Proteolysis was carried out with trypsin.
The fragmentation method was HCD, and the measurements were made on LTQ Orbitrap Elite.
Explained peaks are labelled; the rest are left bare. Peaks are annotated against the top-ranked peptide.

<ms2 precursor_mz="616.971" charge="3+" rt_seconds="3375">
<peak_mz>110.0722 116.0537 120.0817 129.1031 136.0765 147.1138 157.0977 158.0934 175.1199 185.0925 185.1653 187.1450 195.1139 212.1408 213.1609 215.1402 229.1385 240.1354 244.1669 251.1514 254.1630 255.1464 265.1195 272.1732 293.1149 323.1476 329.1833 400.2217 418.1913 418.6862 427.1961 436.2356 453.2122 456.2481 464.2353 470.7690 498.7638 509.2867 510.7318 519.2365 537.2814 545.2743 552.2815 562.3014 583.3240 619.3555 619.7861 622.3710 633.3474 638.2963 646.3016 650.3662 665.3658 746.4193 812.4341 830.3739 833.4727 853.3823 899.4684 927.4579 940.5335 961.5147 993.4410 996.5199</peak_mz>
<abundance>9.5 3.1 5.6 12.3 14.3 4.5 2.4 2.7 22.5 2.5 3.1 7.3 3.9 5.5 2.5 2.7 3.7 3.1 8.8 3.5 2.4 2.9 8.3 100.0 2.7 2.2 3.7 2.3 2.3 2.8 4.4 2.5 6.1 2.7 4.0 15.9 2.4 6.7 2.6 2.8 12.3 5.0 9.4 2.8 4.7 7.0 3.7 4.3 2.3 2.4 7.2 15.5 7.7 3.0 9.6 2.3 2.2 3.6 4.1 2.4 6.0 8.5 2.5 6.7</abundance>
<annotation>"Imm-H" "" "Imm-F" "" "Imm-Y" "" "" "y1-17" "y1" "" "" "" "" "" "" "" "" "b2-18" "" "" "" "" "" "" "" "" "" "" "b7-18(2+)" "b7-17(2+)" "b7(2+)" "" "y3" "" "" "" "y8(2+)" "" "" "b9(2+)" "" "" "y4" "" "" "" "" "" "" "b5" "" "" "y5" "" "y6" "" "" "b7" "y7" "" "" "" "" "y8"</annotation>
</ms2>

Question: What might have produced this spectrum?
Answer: KENEHTNPSFLVYDR (prob. 99%)
Probable co-eluting peptide: TINAHLPVDPR [z=2] - b2 at 215.1402 | y2 at 272.1732 | b3 at 329.1833 | b4 at 400.2217 | b5 at 537.2814 | y5 at 583.3240 | b6 at 650.3662 | y7 at 833.4727 | b9 at 961.5147